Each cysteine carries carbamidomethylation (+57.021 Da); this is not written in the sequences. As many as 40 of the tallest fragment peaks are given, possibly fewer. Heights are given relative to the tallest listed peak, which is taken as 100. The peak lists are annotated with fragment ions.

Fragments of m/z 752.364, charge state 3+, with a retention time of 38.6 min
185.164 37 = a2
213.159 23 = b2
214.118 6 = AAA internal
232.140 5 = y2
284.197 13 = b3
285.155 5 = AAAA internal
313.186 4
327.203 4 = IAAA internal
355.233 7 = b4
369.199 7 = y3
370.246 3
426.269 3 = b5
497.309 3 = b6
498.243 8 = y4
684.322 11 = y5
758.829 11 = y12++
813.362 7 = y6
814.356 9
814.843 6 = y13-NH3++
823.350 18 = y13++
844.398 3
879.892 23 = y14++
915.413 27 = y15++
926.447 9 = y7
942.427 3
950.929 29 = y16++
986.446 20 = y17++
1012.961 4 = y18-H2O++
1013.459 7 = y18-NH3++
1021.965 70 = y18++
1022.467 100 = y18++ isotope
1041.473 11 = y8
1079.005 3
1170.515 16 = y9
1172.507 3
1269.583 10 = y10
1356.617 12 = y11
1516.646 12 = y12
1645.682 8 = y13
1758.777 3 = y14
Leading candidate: VIAAAALECSVEDLEWEHGR [99%]
Modifications: only the fixed ones | Molecular formula: C97H151N27O33S | Theoretical neutral mass: 2254.0688 Da | Protein match: Carbon monoxide dehydrogenase large chain (cutL2, A0A0D8FV27) | Protein positions: 587-606 | Taxon: Ferrimicrobium acidiphilum | Precursor neutral mass: 2254.070 Da | Residues the ladder does not order: V1-I2, G19-R20

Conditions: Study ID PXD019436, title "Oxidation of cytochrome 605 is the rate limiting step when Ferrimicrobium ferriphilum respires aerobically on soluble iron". Taxon: Ferrimicrobium acidiphilum DSM 19497. Sample conditions: strain: DSM 19497; material: cells. Proteins were subjected to digestion with trypsin. Fragment spectra were generated by HCD and measured on Orbitrap Fusion.